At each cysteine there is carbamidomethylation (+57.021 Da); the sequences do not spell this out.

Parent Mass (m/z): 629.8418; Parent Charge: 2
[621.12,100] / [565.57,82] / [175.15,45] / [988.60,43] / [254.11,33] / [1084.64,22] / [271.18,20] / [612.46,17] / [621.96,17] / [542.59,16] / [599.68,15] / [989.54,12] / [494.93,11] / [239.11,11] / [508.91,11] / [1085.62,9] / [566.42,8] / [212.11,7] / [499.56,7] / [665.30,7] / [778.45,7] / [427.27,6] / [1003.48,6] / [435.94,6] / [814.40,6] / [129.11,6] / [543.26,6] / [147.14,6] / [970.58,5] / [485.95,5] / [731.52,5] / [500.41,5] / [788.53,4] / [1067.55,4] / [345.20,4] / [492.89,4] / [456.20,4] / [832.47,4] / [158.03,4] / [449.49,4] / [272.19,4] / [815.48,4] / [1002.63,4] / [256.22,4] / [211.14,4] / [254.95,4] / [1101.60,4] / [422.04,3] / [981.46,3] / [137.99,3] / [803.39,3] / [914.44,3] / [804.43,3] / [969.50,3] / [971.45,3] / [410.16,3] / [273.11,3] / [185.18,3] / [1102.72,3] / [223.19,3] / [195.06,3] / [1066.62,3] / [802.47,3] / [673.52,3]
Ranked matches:
1) NRPILHTHDR | 99%
Modified residues: none
Error: -0.0 ppm
Backbone bonds with an ion: 7 of 9
Ion assignments: 175.15 (y1+), 427.27 (y3+), 665.30 (y5+), 778.45 (y6+), 988.60 (y8+), 494.93 (y8++), 271.18 (b2+), 731.52 (b6+), 832.47 (b7+), 969.50 (b8+), 1084.64 (b9+), 410.16 (y3-NH3+), 970.58 (y8-H2O+), 254.11 (b2-NH3+), 1066.62 (b9-H2O+), 1067.55 (b9-NH3+), 621.12 (p-H2O++), 971.45 (y8-H2O+ 13C), 989.54 (y8+ 13C), 1085.62 (b9+ 13C)

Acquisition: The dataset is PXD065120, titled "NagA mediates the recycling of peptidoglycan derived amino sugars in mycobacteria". The sample was obtained from Mycolicibacterium smegmatis. The sample: material: whole cells; medium: Middlebrook 7H9; time: mid-exponential phase (OD600 0.8); genotype: wild type. Enzyme used for proteolysis: trypsin. Instrument = Orbitrap Fusion. Fragment masses are of low resolution, good to about 0.5 m/z.